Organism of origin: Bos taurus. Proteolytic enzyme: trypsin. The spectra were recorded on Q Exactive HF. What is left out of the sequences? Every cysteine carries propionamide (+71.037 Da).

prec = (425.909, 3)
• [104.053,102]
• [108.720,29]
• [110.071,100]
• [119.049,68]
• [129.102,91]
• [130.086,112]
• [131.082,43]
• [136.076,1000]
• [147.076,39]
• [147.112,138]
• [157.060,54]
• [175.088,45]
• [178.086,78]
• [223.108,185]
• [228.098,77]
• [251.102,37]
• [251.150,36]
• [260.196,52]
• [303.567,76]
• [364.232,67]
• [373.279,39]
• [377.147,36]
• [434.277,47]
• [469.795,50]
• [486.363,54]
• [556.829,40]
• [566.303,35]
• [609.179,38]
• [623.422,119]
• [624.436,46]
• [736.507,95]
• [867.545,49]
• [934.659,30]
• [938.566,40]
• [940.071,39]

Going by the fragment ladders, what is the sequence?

The neutral mass calculated from the precursor m/z 425.909 and charge 3+ is 1274.705 Da.

The y series goes from the C-terminus, and its starting value is water plus a proton (19.018):
y1 147.112: +128.094 = K
y2 260.196: +113.084 = L/I
y3 373.279: +113.083 = L/I
y4 486.363: +113.084 = L/I
y5 623.422: +137.059 = H
y6 736.507: +113.085 = L/I
y7 867.545: +131.038 = M
Delta mass, final y ion to intact peptide (MH+): 408.17 = an unread stretch

That gives [408.17 Da]MLHLLLK; these steps do not settle the rest. L stands for leucine or isoleucine, which have the same mass.

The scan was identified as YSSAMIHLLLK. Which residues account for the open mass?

408.17: YSSA, 408.164 by calculation
The peptide's calculated mass is 1274.706 Da.

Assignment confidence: near certain, 99%
Explained peaks: 104.053 -> M immonium | 110.071 -> H immonium | 129.102 -> y(1)-H2O | 130.086 -> y(1)-NH3 | 136.076 -> Y immonium | 147.112 -> y(1) | 223.108 -> a(2) | 251.102 -> b(2) | 251.150 -> IH internal | 260.196 -> y(2) | 364.232 -> IHL internal | 373.279 -> y(3) | 377.147 -> SSAM internal | 434.277 -> y(7)²⁺ | 469.795 -> y(8)²⁺ | 486.363 -> y(4) | 556.829 -> y(10)²⁺ | 623.422 -> y(5) | 736.507 -> y(6) | 867.545 -> y(7)